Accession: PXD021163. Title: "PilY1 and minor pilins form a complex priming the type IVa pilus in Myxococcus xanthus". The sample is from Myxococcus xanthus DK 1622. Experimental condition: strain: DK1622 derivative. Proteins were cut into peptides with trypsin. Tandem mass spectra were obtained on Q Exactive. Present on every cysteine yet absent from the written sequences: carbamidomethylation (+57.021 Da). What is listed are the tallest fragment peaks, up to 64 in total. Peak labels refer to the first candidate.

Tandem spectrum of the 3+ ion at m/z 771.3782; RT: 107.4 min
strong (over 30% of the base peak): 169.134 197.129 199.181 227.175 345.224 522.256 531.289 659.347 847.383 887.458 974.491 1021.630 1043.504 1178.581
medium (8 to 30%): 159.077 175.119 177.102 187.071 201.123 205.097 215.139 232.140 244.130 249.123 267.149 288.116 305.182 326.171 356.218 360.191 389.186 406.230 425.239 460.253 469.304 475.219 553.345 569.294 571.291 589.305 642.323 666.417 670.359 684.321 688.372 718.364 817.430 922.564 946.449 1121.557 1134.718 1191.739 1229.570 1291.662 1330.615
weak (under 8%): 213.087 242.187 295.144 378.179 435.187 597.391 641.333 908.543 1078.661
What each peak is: 305.182 y3, 406.230 y4, 569.294 y5, 684.321 y6, 847.383 y7, 946.449 y8, 1043.504 y9, 522.256 y9^2, 1229.570 y11, 1330.615 y12, 244.130 b3, 589.305 b6, 688.372 b7, 201.123 y2-17, 571.291 b6-18, 670.359 b7-18, 817.430 b8-18, 326.171 int. EPV, 360.191 int. PVY, 389.186 int. GSML, 435.187 int. FTGE, 475.219 int. PVYD
Sequences that fit: {"VGSMLTVFFTGEPVYDYTSAK": "very strong, 99%"}
Modified residues: none
Elemental formula: C107H158N22O33S
Precursor error: +2.0 ppm
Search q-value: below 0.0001
From protein: Glutamate-1-semialdehyde 2,1-aminomutase (hemL, Q1DFA7)
Position in protein: 353-373
Neutral mass: 2311.113 Da
Likely interfering peptide: ILELKPDLVLGFSDLQADIGR (3+), giving 175.119 y1, 227.175 b2, 232.140 y2, 345.224 y3, 356.218 b3, 460.253 y4, 469.304 b4, 531.289 y5, 659.347 y6, 887.458 y8, 922.564 b8, 974.491 y9, 1021.630 b9, 1121.557 y10, 1134.718 b10, 1178.581 y11, 1191.739 b11, 1291.662 y12